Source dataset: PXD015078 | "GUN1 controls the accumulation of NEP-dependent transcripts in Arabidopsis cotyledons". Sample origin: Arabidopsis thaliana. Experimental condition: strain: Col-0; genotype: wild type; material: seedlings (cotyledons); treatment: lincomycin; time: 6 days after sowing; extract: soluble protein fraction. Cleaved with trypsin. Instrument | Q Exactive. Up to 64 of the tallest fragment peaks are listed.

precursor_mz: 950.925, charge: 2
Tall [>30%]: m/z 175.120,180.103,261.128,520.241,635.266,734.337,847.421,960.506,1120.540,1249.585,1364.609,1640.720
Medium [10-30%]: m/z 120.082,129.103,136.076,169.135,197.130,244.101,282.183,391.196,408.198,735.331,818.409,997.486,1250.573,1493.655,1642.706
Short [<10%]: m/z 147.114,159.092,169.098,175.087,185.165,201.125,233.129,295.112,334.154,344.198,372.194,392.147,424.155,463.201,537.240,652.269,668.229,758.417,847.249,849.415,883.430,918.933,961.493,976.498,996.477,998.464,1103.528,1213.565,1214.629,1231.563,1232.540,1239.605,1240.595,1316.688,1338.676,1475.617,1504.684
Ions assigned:
175.120,y1
391.196,y3
520.241,y4
635.266,y5
734.337,y6
847.421,y7
960.506,y8
1120.540,y9
1249.585,y10
1364.609,y11
1493.655,y12
1640.720,y13
261.128,b2
408.198,b3
537.240,b4
652.269,b5
1231.563,y10-18
197.130,b2-64
344.198,b3-64
295.112,M(+15.99)F internal
392.147,FED internal
424.155,M(+15.99)FE internal
120.082,imm(F)
Interpretation: LM(+15.99)FEDEC(+57.02)ILVDETDR
Match confidence: 99%
Modifications: oxidation on M2 and carbamidomethylation on C7
Chemical formula: C79H125N19O31S2
Share of listed intensity explained: 64%
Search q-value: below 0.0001
Precursor neutral mass: 1899.835 Da